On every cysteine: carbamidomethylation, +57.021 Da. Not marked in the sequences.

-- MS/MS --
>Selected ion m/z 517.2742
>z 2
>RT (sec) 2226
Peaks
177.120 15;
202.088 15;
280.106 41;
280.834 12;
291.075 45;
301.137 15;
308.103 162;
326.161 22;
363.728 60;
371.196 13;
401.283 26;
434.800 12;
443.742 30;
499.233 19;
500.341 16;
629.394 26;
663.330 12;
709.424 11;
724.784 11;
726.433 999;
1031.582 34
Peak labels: 401.28 -> y3 | 629.39 -> y5 | 726.43 -> y6 | 363.73 -> y6++ | 443.74 -> y7++ | 308.10 -> b2 | 709.42 -> y6-NH3 | 280.11 -> a2
Likeliest peptide: FCPLDLIR
Match confidence: 85%
Other possibilities: none
Modified residues: only the fixed ones | Calculated monoisotopic mass: 1032.5426 Da | Bond coverage: 4 of 7 | Measured neutral mass: 1032.534 Da | Order taken from the database: L4-D5, L6-R8

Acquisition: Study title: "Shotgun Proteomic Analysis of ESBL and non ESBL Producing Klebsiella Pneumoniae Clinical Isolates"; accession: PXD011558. Species: Klebsiella pneumoniae subsp. pneumoniae KP5-1. Shotgun proteomics of clinical Klebsiella pneumoniae isolates, comparing isolates that produce extended-spectrum beta-lactamase (ESBL) with non-producers. The peptides come from proteins digested with trypsin. The data come from TripleTOF 5600.